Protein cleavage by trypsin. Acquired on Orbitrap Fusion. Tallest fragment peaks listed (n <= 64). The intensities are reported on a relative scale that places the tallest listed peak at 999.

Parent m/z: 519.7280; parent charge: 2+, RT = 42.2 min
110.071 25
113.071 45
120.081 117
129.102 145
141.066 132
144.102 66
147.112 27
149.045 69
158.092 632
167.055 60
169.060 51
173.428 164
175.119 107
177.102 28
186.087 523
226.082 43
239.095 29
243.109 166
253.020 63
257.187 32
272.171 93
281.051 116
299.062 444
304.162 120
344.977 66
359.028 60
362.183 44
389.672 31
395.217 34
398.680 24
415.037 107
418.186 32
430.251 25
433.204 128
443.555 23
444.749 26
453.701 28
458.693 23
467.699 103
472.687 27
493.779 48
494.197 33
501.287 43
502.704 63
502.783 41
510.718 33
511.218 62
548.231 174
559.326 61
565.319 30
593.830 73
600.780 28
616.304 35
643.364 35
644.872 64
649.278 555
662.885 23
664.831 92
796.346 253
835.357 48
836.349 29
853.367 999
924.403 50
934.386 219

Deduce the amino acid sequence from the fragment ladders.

Neutral precursor mass: 1037.441 Da, from m/z 519.7280 at charge 2+.

Take water plus a proton (19.018) as the start and read the y series from the C-terminus:
y1 175.119: +156.101 = R
y2 304.162: +129.043 = E
y3 433.204: +129.042 = E
y4 548.231: +115.027 = D
y5 649.278: +101.047 = T
y6 796.346: +147.068 = F
y7 853.367: +57.021 = G
y8 924.403: +71.036 = A
The whole peptide (MH+) lies 114.05 above the last y ion, matching N

Reading from the N-terminal end, the b series starts at a proton (1.007):
b2 186.087: +185.080 = a gap (could be A + N, or G + Q, in either order)
b3 243.109: +57.022 = G

Peptide: NAGFTDEER | calculated mass: 1037.441 Da.

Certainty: 99%
Ion assignments:
853.367	y_7
158.092	a_2
649.278	y_5
186.087	b_2
796.346	y_6
548.231	y_4
243.109	b_3
433.204	y_3
304.162	y_2
120.081	F immonium
175.119	y_1
511.218	precursor-17(2+)
169.060	b_2-17
924.403	y_8
835.357	y_7-18
226.082	b_3-17
510.718	precursor-18(2+)
418.186	y_7-18(2+)
389.672	y_6-18(2+)
836.349	y_7-17
453.701	y_8-18(2+)
398.680	y_6(2+)